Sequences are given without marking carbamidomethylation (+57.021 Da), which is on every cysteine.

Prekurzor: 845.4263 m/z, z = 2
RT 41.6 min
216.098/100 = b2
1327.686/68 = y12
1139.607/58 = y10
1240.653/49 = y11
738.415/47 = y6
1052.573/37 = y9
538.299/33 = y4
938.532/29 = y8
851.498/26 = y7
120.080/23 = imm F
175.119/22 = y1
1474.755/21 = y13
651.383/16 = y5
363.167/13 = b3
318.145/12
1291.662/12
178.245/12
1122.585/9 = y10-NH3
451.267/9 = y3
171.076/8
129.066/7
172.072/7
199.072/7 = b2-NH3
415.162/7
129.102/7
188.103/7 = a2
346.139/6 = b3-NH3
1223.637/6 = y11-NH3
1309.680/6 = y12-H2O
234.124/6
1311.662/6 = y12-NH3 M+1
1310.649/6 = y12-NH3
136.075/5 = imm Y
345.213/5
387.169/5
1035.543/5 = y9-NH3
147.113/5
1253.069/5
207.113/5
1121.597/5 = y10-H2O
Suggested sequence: TNFSTSNSLSISYLR
Probability: 99%
Alternative assignments: nothing close
Mods: none
Error: +0.6 ppm
Bonds covered: 12 of 14
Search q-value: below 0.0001
Source protein: Outer membrane protein beta-barrel domain-containing protein (CTM59_02685, A0A2M8TM88)
Observed mass: 1688.838 Da
Residues the ladder does not order: T1-N2, Y13-L14

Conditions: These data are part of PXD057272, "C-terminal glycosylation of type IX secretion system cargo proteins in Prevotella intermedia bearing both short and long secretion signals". The sample was prepared from Prevotella intermedia ATCC 25611 = DSM 20706. Conditions of this sample: strain: ATCC 25611; medium: brain-heart infusion and tryptic soy broth with hemin, vitamin K and cysteine; time: 24 h growth. Cleaved with trypsin. The data come from Orbitrap Fusion Lumos.